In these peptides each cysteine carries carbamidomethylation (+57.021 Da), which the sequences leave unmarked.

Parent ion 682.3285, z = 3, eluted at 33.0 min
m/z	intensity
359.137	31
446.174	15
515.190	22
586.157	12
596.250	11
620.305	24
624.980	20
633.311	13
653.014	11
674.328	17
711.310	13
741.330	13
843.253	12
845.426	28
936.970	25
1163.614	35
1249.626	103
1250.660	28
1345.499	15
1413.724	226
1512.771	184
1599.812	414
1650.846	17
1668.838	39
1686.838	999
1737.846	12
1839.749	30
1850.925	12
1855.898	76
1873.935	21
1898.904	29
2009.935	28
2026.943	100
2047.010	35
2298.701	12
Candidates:
* DGWSSVYSFVSRPDESVK (90%)
Elemental formula: C91H133N23O31; Intensity explained: 81%; Backbone bonds with an ion: 9 of 17; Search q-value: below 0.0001; Order taken from the database: D1-G2, F9-R12, P13-V17
Annotation: 359.137 b(3), 446.174 b(4), 515.190 b(5)-H2O, 624.980 y(16)^3, 674.328 y(6), 936.970 y(16)^2, 1163.614 y(10), 1250.660 y(11), 1413.724 y(12), 1512.771 y(13), 1599.812 y(14), 1668.838 y(15)-H2O, 1686.838 y(15), 1855.898 y(16)-NH3, 1898.904 b(17)

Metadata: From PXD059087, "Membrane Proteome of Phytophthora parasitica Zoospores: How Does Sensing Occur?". The specimen is from Phytophthora nicotianae. The sample: material: zoospore flagella membrane fraction; time: zoospore stage; medium: V8 liquid medium, then 2% water agar for 7 days, zoospores released in water; extract: membrane-enriched (Mem-PER), SDS-PAGE gel band in-gel tryptic digest. Proteolysis was carried out with trypsin. Mass spectrometer used: timsTOF Pro.